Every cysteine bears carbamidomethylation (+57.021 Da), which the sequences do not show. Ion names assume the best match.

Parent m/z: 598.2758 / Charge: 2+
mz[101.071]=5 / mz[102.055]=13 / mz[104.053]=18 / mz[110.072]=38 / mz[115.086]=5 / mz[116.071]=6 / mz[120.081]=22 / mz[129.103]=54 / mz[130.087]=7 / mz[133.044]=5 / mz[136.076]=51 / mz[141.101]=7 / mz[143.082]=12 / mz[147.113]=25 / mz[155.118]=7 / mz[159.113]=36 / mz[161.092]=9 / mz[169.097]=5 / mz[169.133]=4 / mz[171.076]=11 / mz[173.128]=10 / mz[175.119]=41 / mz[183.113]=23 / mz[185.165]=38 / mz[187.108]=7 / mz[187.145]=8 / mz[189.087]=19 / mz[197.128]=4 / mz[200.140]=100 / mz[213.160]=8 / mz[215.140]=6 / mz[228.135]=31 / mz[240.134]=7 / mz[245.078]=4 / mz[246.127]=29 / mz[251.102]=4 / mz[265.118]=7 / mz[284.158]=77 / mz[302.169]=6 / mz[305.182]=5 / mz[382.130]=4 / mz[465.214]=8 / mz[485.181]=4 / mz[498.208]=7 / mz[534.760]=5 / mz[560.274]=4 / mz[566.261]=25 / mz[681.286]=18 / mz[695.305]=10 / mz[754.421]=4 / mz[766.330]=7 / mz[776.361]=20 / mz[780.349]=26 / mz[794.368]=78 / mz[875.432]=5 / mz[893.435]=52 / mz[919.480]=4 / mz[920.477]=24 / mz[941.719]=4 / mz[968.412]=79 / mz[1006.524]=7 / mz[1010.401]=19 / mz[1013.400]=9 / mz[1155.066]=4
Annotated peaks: 147.113 = y1 +K, 305.182 = y3 +TG, 465.214 = y4 +C, 566.261 = y5 +T, 681.286 = y6 +D, 780.349 = y7 +V, 968.412 = y9 +GM, 228.135 = b2 +NL, 129.103 = y1-H2O, 130.087 = y1-NH3, 187.108 = y2-NH3, 200.140 = a2, 104.053 = immonium M, 133.044 = immonium C(cam)
Peptide matches:
#1 NLGMVDTCTGK, near certain, 99%
Bond coverage: 7 of 10; Protein match: Dynein heavy chain, putative (Tb11.02.0760, Q386I6); Species: Trypanosoma brucei

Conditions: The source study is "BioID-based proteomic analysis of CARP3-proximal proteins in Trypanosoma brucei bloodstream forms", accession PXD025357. Source species: Trypanosoma brucei. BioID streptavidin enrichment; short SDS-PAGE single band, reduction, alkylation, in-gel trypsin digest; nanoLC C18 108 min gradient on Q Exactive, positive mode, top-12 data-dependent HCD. Sample details: material: cells; time: bloodstream form. Protease: trypsin. These spectra were measured on Q Exactive. Fragment m/z values are singly charged equivalents where a charge could be assigned, and as recorded otherwise.